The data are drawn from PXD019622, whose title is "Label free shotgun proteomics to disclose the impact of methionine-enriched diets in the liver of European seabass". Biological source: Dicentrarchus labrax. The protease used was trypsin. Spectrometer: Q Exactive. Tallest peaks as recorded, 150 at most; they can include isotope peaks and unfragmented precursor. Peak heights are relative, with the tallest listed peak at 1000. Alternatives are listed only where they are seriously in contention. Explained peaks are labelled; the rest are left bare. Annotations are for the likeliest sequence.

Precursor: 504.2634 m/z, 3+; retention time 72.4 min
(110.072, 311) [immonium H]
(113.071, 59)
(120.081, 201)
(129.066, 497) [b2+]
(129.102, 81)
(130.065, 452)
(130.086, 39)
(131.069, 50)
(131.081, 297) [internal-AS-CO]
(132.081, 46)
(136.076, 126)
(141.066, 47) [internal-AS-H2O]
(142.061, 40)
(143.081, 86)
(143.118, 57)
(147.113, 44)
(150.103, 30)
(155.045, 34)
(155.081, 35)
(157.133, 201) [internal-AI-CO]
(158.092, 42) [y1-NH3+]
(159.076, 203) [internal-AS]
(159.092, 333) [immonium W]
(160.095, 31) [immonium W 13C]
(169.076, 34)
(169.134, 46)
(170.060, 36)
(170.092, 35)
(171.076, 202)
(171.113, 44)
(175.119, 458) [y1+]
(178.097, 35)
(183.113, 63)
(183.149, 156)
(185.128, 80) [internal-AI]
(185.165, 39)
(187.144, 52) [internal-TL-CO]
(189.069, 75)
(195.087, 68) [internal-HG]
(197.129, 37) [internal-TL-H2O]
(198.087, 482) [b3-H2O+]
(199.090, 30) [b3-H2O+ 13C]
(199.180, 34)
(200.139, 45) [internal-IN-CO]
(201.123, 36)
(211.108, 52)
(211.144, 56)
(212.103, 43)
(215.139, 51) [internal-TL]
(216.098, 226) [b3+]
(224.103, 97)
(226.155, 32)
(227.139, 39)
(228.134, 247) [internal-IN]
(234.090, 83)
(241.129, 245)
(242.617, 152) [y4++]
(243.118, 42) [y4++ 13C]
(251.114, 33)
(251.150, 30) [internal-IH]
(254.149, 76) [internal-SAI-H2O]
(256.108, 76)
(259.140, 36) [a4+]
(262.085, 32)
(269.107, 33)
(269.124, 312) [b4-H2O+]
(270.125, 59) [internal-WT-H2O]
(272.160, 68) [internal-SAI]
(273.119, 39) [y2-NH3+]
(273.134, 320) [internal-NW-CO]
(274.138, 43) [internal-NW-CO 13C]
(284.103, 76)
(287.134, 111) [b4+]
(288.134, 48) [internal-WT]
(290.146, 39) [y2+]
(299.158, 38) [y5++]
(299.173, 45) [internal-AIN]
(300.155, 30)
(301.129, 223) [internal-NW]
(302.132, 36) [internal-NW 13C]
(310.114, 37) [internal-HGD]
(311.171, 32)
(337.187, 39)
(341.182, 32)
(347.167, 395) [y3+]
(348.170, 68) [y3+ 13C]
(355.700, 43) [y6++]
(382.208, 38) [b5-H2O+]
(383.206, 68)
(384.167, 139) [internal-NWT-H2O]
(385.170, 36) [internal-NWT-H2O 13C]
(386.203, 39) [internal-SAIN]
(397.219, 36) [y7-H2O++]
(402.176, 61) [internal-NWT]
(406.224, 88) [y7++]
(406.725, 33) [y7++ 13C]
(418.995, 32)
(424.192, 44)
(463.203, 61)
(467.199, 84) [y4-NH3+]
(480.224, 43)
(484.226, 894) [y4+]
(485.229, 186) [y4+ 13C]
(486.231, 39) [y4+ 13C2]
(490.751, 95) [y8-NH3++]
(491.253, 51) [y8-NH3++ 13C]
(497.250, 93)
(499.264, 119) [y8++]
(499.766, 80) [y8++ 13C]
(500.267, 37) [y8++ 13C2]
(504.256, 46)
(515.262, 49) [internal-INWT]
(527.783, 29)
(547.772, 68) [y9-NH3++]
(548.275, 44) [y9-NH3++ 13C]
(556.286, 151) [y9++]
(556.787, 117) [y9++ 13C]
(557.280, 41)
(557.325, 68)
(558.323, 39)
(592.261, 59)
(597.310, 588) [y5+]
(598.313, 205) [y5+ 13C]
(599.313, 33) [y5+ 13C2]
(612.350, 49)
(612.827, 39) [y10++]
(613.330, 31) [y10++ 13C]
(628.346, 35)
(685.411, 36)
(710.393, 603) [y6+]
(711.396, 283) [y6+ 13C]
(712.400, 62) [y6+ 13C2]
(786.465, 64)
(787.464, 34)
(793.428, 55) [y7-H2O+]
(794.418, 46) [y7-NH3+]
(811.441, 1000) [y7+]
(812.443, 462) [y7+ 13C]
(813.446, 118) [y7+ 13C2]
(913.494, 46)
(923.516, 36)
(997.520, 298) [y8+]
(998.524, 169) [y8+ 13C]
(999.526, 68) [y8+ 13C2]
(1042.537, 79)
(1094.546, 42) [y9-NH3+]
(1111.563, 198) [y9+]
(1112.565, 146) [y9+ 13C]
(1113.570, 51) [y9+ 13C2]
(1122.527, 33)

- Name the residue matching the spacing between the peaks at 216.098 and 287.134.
  The step is 71.036; alanine (A) has residue mass 71.037 and matches it.

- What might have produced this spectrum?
  GASAINWTLIHGDR (confident)

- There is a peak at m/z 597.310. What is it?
  The peak at m/z 597.310 belongs to y5+, i.e. the last 5 residues (IHGDR), charge 1+.

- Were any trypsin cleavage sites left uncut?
  No missed cleavages.

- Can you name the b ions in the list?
  b2, b3 and b4.